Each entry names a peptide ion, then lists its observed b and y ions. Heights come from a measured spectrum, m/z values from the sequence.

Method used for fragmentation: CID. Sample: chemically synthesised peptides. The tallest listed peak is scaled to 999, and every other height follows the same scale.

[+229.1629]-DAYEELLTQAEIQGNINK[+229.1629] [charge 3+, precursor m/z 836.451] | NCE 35
Masse 345.197, Int. 23 [b1]; Masse 376.276, Int. 250 [y1]; Masse 416.234, Int. 45 [b2]; Masse 451.766, Int. 45 [y6^2]; Masse 490.319, Int. 750 [y2]; Masse 508.309, Int. 45 [y7^2]; Masse 572.830, Int. 45 [y8^2]; Masse 579.298, Int. 45 [b3]; Masse 603.403, Int. 227 [y3]; Masse 608.348, Int. 23 [y9^2]
Masse 672.378, Int. 68 [y10^2]; Masse 708.340, Int. 114 [b4]; Masse 717.446, Int. 318 [y4]; Masse 722.901, Int. 68 [y11^2]; Masse 774.467, Int. 999 [y5]; Masse 779.444, Int. 114 [y12^2]; Masse 902.526, Int. 454 [y6]; Masse 950.467, Int. 272 [b6]; Masse 1015.610, Int. 136 [y7]; Masse 1063.551, Int. 613 [b7]
Masse 1082.078, Int. 23 [y17^2]; Masse 1144.652, Int. 114 [y8]; Masse 1164.599, Int. 182 [b8]; Masse 1215.689, Int. 45 [y9]; Masse 1292.657, Int. 136 [b9]; Masse 1363.694, Int. 91 [b10]; Masse 1492.737, Int. 91 [b11]; Masse 1605.821, Int. 91 [b12]

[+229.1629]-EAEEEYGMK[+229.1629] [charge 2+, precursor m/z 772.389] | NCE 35
Masse 359.213, Int. 425 [b1]; Masse 376.276, Int. 412 [y1]; Masse 430.250, Int. 275 [b2]; Masse 493.247, Int. 25 [y6^2]; Masse 507.316, Int. 225 [y2]; Masse 557.768, Int. 50 [y7^2]; Masse 559.292, Int. 500 [b3]; Masse 564.338, Int. 674 [y3]; Masse 593.287, Int. 37 [y8^2]; Masse 688.335, Int. 575 [b4]
Masse 727.401, Int. 999 [y4]; Masse 817.378, Int. 799 [b5]; Masse 856.444, Int. 512 [y5]; Masse 980.441, Int. 462 [b6]; Masse 985.486, Int. 674 [y6]; Masse 1037.463, Int. 400 [b7]; Masse 1114.529, Int. 337 [y7]; Masse 1168.503, Int. 387 [b8]; Masse 1185.566, Int. 662 [y8]

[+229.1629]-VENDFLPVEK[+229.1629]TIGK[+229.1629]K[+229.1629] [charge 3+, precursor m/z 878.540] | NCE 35
Masse 329.239, Int. 60 [b1]; Masse 376.276, Int. 260 [y1]; Masse 395.781, Int. 20 [y3^2]; Masse 452.323, Int. 10 [y4^2]; Masse 458.281, Int. 60 [b2]; Masse 502.847, Int. 30 [y5^2]; Masse 572.324, Int. 50 [b3]; Masse 681.476, Int. 180 [y6^2]; Masse 687.351, Int. 430 [b4]; Masse 733.534, Int. 100 [y2]
Masse 745.997, Int. 80 [y7^2]; Masse 790.555, Int. 260 [y3]; Masse 795.531, Int. 30 [y8^2]; Masse 815.466, Int. 110 [b10^2]; Masse 834.419, Int. 190 [b5]; Masse 844.058, Int. 549 [y9^2]; Masse 865.990, Int. 50 [b11^2]; Masse 900.600, Int. 100 [y10^2]; Masse 903.639, Int. 70 [y4]; Masse 922.532, Int. 60 [b12^2]
Masse 947.504, Int. 220 [b6]; Masse 951.043, Int. 60 [b13^2]; Masse 974.134, Int. 999 [y11^2]; Masse 1004.687, Int. 110 [y5]; Masse 1031.648, Int. 70 [y12^2]; Masse 1044.556, Int. 30 [b7]; Masse 1088.669, Int. 170 [y13^2]; Masse 1129.672, Int. 60 [b14^2]; Masse 1143.625, Int. 100 [b8]; Masse 1153.190, Int. 230 [y14^2]
Masse 1272.667, Int. 70 [b9]; Masse 1361.945, Int. 30 [y6]; Masse 1490.987, Int. 20 [y7]; Masse 1590.056, Int. 10 [y8]; Masse 1687.109, Int. 60 [y9]

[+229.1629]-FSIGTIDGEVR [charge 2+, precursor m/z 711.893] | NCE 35
Masse 274.187, Int. 410 [y2]; Masse 377.239, Int. 100 [b1]; Masse 460.251, Int. 869 [y4]; Masse 464.271, Int. 130 [b2]; Masse 575.278, Int. 40 [y5]; Masse 577.355, Int. 140 [b3]; Masse 634.376, Int. 50 [b4]; Masse 688.362, Int. 30 [y6]; Masse 735.424, Int. 80 [b5]; Masse 789.410, Int. 30 [y7]
Masse 846.432, Int. 190 [y8]; Masse 848.508, Int. 90 [b6]; Masse 959.516, Int. 80 [y9]; Masse 963.535, Int. 999 [b7]; Masse 1020.556, Int. 30 [b8]; Masse 1046.548, Int. 200 [y10]; Masse 1149.599, Int. 410 [b9]; Masse 1248.667, Int. 80 [b10]

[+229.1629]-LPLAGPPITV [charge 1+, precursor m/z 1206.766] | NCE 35
Masse 343.254, Int. 60 [b1]; Masse 429.271, Int. 10 [y4]; Masse 440.307, Int. 40 [b2]; Masse 526.324, Int. 370 [y5]; Masse 553.391, Int. 230 [b3]; Masse 583.345, Int. 70 [y6]; Masse 624.428, Int. 509 [b4]; Masse 654.382, Int. 50 [y7]; Masse 681.450, Int. 549 [b5]; Masse 778.502, Int. 90 [b6]
Masse 864.519, Int. 999 [y9]; Masse 988.639, Int. 440 [b8]; Masse 1089.687, Int. 450 [b9]